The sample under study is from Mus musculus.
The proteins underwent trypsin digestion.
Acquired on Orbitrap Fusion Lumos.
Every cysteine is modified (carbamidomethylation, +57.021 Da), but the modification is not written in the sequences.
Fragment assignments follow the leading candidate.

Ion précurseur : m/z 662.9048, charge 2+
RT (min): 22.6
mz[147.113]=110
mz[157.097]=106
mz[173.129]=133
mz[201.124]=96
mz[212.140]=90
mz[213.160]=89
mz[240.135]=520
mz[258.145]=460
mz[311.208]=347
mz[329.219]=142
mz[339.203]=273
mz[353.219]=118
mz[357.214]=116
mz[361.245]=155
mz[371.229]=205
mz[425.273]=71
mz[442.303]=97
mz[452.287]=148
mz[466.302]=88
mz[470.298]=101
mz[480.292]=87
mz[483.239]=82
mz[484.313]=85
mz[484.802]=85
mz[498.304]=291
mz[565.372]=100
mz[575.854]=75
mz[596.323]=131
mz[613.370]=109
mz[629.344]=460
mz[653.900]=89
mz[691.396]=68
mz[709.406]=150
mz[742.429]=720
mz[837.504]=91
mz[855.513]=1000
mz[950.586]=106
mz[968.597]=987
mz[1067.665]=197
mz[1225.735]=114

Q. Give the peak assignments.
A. 147.113 is y1 +K, 361.245 is y3 +TL, 498.304 is y4 +H, 629.344 is y5 +M, 742.429 is y6 +I, 855.513 is y7 +L, 968.597 is y8 +L, 484.802 is y8(2+), 1067.665 is y9 +V, 1225.735 is y11 +GT, 613.370 is y11(2+), 157.097 is b2 +VG, 258.145 is b3 +T, 357.214 is b4 +V, 470.298 is b5 +L, 480.292 is y4-18, 837.504 is y7-18, 950.586 is y8-18, 575.854 is y10-18(2+), 240.135 is b3-18, 339.203 is b4-18, 452.287 is b5-18, 565.372 is b6-18, 329.219 is a4, 442.303 is a5, 653.900 is p-18(2+), 173.129 is int. TV-28, 201.124 is int. TV, 213.160 is int. VL, 371.229 is int. GTVL, 483.239 is int. IMHT

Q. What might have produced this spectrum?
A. VGTVLLIMHTLK
P(correct): 99%

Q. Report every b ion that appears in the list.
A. b2, b3, b4 and b5.

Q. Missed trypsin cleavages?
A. It has none.